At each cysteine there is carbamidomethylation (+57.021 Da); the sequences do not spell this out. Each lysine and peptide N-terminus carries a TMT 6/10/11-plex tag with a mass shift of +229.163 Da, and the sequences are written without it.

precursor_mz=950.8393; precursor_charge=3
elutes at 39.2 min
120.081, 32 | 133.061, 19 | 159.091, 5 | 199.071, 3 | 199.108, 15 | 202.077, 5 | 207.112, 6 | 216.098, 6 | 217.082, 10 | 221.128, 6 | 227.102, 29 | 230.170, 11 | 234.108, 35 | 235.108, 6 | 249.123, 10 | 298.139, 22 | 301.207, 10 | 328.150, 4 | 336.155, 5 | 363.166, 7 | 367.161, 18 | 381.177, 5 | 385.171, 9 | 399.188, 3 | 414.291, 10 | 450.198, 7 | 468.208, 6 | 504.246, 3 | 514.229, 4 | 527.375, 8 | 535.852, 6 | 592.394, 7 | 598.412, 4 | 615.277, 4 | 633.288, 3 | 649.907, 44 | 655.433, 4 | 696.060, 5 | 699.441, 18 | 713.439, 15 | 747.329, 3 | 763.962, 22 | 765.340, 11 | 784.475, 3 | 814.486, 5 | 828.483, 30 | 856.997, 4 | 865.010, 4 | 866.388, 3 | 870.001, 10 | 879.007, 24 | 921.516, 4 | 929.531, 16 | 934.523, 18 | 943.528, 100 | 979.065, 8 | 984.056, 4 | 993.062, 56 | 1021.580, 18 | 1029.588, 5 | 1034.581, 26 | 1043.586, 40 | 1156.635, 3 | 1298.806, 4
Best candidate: AIIADKLDVEETEVTPEASFTN
Confidence in the match: firm, 99%
Mods: only the fixed ones; Mass error: +0.3 ppm; Backbone bonds with an ion: 20 of 21; Source protein: Acyl carrier protein (acpP, A0A0N0IUJ0); Observed mass: 2849.496 Da
Peaks accounted for: imm F at 120.081 | y1 at 133.061 | int. TP at 199.108 | int. SF-CO at 207.112 | y2-H2O at 216.098 | y2-NH3 at 217.082 | int. FT-CO at 221.128 | int. PE at 227.102 | whole tag at 230.170 | y2 at 234.108 | int. SF at 235.108 | int. FT at 249.123 | int. PEA at 298.139 | b1 at 301.207 | int. TPE at 328.150 | int. SFT at 336.155 | y3-H2O at 363.166 | y3 at 381.177 | int. PEAS at 385.171 | int. TPEA at 399.188 | b2 at 414.291 | y4-H2O at 450.198 | y4 at 468.208 | b3 at 527.375 | b6++ at 535.852 | b7++ at 592.394 | b4 at 598.412 | int. PEASFT at 633.288 | b8++ at 649.907 | b9++ at 699.441 | b5 at 713.439 | y7-H2O at 747.329 | b10++ at 763.962 | y7 at 765.340 | b11++ at 828.483 | y8 at 866.388 | b12-H2O++ at 870.001 | b12++ at 879.007 | b13-H2O++ at 934.523 | b13++ at 943.528 | b14-H2O++ at 984.056 | b14++ at 993.062 | b15-H2O++ at 1034.581 | b15++ at 1043.586 | b17++ at 1156.635 | b8 at 1298.806

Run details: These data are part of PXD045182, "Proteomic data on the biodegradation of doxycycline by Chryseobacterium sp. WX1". The sample originates from Chryseobacterium sp. P567. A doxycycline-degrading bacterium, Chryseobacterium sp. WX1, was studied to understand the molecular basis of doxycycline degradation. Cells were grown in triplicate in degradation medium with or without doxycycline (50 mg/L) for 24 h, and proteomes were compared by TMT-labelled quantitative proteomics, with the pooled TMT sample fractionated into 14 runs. Sample details: strain: WX1; material: cells; time: 24 h; medium: doxycycline degradation medium. Peptides were generated by digestion with trypsin. Acquisition details: instrument Orbitrap Exploris 480, fragmentation HCD.